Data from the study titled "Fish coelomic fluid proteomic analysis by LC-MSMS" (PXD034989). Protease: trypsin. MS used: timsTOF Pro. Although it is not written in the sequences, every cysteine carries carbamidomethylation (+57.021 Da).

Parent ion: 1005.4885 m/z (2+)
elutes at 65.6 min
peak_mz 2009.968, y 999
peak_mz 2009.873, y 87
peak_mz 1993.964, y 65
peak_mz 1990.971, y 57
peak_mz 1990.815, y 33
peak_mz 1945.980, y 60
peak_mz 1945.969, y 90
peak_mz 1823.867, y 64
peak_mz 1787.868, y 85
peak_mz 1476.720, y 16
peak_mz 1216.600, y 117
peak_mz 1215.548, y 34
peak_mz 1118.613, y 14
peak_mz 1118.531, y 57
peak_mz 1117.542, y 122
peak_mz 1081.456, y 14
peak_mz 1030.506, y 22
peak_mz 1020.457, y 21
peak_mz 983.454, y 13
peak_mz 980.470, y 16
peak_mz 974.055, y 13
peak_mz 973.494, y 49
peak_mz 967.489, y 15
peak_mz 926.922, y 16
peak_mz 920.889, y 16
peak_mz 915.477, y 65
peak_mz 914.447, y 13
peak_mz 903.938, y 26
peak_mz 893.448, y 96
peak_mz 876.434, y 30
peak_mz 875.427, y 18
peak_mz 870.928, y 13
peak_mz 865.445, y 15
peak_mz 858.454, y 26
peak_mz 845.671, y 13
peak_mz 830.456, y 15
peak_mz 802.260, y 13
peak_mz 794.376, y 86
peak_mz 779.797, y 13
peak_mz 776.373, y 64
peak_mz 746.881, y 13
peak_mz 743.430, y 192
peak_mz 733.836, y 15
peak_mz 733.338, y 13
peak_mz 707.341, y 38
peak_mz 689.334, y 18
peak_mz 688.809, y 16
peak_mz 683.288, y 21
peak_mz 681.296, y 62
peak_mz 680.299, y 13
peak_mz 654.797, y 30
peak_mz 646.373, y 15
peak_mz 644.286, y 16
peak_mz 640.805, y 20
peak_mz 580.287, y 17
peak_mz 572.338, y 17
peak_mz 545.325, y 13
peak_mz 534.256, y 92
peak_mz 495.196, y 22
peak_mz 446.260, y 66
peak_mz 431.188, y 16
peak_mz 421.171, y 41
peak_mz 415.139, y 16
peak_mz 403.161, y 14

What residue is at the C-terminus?
K, lysine.

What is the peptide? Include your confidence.
SVSM[+15.9949]IM[+15.9949]LVSDGDPTVGEIK (confidence 99%)

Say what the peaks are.
| m/z | ion |
|---|---|
| 446.260 | y4 |
| 545.325 | y5 |
| 646.373 | y6 |
| 743.430 | y7 |
| 858.454 | y8 |
| 915.477 | y9 |
| 1030.506 | y10 |
| 1117.542 | y11 |
| 1216.600 | y12 |
| 1476.720 | y14 |
| 1823.867 | y17 |
| 421.171 | b4 |
| 534.256 | b5 |
| 681.296 | b6 |
| 794.376 | b7 |
| 893.448 | b8 |
| 980.470 | b9 |
| 903.938 | y17-NH3^2+ |
| 403.161 | b4-H2O |
| 776.373 | b7-H2O |
| 875.427 | b8-H2O |
| 865.445 | a8 |
| 973.494 | p-CH4SO^2+ |
| 2009.968 | p |
| 495.196 | internal SM[+15.9949]IM[+15.9949] |

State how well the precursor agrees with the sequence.
The calculated m/z comes out at 1005.4921, for an error of -3.6 ppm.

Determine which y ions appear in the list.
y4, y5, y6, y7, y8, y9, y10, y11, y12, y14 and y17.

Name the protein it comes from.
Inter-alpha-trypsin inhibitor heavy chain 2 (A0A8C7SDB3, Oncorhynchus mykiss), residues 403 to 421 (shared; other genes: 14).

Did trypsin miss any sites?
No missed sites.